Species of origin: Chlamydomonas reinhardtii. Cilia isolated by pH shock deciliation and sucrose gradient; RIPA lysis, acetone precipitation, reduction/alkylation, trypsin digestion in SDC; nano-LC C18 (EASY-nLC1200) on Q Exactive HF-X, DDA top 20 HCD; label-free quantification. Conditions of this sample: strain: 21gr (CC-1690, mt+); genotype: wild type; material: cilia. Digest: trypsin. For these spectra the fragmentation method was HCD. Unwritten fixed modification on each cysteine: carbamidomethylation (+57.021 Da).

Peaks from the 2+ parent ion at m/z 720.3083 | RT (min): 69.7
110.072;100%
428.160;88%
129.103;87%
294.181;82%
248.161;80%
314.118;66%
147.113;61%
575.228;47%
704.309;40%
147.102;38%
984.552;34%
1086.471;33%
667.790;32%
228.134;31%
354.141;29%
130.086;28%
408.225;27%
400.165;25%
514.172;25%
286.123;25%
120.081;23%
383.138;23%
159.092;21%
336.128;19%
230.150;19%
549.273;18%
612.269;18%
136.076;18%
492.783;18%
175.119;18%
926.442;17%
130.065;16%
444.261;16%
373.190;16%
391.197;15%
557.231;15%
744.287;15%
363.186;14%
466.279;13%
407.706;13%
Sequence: SEHCVMFWDTK (confidence 0.99)
Modifications: only the fixed ones; Formula: C63H90N16O19S2; Calculated monoisotopic mass: 1438.6010 Da; Error: +0.8 ppm; Matched intensity: 48%; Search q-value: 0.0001; From protein: Intraflagellar transport protein 121 (CHLRE_11g475000v5, A8JFR3); Location: 358-368; Taxon: Chlamydomonas reinhardtii; Residues whose order the peaks leave open: S1-E2, V5-M6
Assignments:
110.07,imm. H
129.10,y1-H2O
248.16,y2
147.11,y1
1086.47,y8
667.79,y10-H2O++
354.14,b3
130.09,y1-NH3
514.17,b4
120.08,imm. F
159.09,imm. W
336.13,b3-H2O
230.15,y2-H2O
549.27,y4
612.27,y9++
926.44,y7
744.29,b6
363.19,y3